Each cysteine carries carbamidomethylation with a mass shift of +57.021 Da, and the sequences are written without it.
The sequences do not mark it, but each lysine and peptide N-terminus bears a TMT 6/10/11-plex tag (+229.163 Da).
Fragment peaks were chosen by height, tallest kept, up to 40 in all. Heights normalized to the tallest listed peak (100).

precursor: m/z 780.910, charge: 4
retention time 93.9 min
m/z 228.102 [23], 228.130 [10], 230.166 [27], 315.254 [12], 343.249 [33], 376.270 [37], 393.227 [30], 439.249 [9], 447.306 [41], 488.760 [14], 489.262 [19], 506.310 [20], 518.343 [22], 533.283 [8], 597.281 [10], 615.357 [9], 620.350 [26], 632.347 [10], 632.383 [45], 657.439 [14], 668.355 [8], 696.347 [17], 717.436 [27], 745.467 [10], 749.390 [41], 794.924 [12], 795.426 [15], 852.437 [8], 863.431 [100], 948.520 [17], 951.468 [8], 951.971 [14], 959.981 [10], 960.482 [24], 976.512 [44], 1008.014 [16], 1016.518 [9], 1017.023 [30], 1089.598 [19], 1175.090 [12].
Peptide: YINENLIINTDELGRDCLINAAK
How sure: 0.99
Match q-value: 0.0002
From protein: T-complex protein 1 subunit alpha (Tcp1, P11983)
Protein positions: 131-153
Precursor neutral mass: 3119.611 Da
Residues whose order the peaks leave open: N9-T10, E12-L18
Peak labels: 376.270 (y1 +K), 447.306 (y2 +A), 518.343 (y3 +A), 632.383 (y4 +N), 745.467 (y5 +I), 794.924 (y12^2+), 852.437 (y13^2+ +D), 959.981 (y15^2+ +NT), 1016.518 (y16^2+ +I), 393.227 (b1 +Y), 506.310 (b2 +I), 620.350 (b3 +N), 749.390 (b4 +E), 863.431 (b5 +N), 976.512 (b6 +L), 1089.598 (b7 +I), 615.357 (y4-NH3), 951.468 (y15-NH3^2+), 1008.014 (y16-NH3^2+), 948.520 (a6), 228.130 (internal IN), 230.166 (cleaved tag), 795.426 (y12^2+ isotope), 951.971 (y15-NH3^2+ isotope)

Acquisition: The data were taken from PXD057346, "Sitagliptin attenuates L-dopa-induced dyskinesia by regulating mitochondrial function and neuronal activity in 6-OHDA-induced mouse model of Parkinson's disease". Taxon: Mus musculus. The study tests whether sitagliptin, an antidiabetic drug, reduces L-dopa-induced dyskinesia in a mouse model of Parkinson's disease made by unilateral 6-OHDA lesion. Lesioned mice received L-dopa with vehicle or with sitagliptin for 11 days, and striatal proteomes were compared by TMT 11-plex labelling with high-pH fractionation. Sample details: run type: fraction series; material: striatum; mixed conditions: vehicle + L-dopa and sitagliptin + L-dopa; fraction: fraction 03. Digestion: trypsin. Tandem mass spectra were obtained on Orbitrap Exploris 240 by means of HCD fragmentation.